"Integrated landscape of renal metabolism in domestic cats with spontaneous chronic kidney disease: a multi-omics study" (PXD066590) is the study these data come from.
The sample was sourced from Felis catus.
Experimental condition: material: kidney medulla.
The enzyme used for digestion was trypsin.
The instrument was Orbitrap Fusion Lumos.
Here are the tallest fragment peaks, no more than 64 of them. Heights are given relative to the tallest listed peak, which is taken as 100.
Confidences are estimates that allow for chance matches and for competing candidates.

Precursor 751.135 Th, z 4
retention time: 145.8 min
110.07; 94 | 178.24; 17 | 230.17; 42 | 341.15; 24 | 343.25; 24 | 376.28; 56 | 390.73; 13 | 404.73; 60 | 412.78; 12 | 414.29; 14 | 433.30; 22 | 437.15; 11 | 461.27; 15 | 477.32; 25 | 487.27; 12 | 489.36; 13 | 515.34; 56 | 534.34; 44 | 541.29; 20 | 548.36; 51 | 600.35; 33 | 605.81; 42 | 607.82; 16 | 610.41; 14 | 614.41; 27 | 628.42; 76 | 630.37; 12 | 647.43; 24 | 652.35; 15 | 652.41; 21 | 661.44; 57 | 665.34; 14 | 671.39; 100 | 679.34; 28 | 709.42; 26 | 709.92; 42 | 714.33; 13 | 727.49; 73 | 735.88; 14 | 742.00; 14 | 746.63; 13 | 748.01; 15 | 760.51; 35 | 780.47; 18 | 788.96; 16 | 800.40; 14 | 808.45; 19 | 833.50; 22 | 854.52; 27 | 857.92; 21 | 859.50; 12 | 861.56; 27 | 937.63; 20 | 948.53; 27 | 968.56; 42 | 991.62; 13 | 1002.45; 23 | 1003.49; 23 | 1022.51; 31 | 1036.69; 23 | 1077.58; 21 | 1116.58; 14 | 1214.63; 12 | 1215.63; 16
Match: (+229.16)-EAGLAHLC(+57.02)EFIEDC(+57.02)EHTVLATK(+229.16)
How sure: 99%
Monoisotopic mass: 3000.5091 Da | Matched intensity: 47% | Backbone bonds with an ion: 18 of 21 | Protein match: Coatomer subunit gamma (COPG2, A0ABI7WRT2) | Location: 449-470 | Precursor neutral mass: 3000.511 Da | Stretches of unproven order: E1-G3, C14-E15
Explained peaks: 376.28 is y(1)+, 477.32 is y(2)+, 548.36 is y(3)+, 661.44 is y(4)+, 760.51 is y(5)+, 861.56 is y(6)+, 487.27 is b(3)+, 600.35 is b(4)+, 671.39 is b(5)+, 808.45 is b(6)+, 404.73 is b(6)++, 461.27 is b(7)++, 541.29 is b(8)++, 605.81 is b(9)++, 679.34 is b(10)++, 735.88 is b(11)++, 800.40 is b(12)++, 857.92 is b(13)++, 1002.45 is b(15)++, 714.33 is b(16)+++, 748.01 is b(17)+++, 746.63 is prec-H2O++++, 437.15 is internal C(+57.02)EF, 110.07 is imm H, 230.17 is whole tag